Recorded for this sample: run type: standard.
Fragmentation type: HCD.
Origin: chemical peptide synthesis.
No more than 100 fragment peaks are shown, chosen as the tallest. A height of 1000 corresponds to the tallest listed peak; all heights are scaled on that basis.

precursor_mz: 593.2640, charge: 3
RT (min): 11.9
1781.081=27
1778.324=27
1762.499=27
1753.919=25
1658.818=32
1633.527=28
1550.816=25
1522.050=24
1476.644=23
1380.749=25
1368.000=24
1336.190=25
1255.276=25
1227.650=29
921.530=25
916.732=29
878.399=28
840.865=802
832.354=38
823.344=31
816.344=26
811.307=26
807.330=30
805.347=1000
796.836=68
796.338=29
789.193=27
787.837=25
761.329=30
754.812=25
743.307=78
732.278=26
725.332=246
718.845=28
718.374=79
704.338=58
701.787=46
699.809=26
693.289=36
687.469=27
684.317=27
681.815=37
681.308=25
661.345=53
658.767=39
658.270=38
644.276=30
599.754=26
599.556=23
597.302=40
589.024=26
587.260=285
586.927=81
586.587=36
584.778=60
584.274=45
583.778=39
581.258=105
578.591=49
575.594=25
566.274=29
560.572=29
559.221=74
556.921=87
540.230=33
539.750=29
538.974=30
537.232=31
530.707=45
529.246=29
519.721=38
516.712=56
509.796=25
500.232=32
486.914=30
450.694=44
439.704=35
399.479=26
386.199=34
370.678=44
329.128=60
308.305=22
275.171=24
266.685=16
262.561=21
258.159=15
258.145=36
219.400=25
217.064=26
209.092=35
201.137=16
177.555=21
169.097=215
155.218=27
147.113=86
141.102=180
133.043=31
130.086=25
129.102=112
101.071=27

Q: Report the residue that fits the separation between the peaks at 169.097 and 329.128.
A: The match is cysteine (C) with carbamidomethylation: gap 160.031, residue mass 160.031.

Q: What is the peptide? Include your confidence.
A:
* PAC(+57.02)SRPAC(+57.02)C(+57.02)GPTSTQK, probability 99%

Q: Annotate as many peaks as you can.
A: imm(Q) at 101.07; y1-H2O+ at 129.10; y1-NH3+ at 130.09; imm(C(cam)) at 133.04; a2+ at 141.10; y1+ at 147.11; b2+ at 169.10; y2-NH3+ at 258.15; y2+ at 275.17; b3+ at 329.13; b7++ at 370.68; y8++ at 439.70; b8++ at 450.69; y9++ at 519.72; b9++ at 530.71; y14+++ at 537.23; b10++ at 559.22; precursor-H2O+++ at 587.26; b12++ at 658.27; b12++ isotope at 658.77; y6+ at 661.35; y12++ at 681.82; b13++ at 701.79; y7+ at 718.37; y13++ at 725.33; b14-H2O++ at 743.31; y14-H2O++ at 796.34; y14-NH3++ at 796.84; y14++ at 805.35; b15-H2O++ at 807.33; b15++ at 816.34; y15-NH3++ at 832.35; y15++ at 840.87; y8+ at 878.40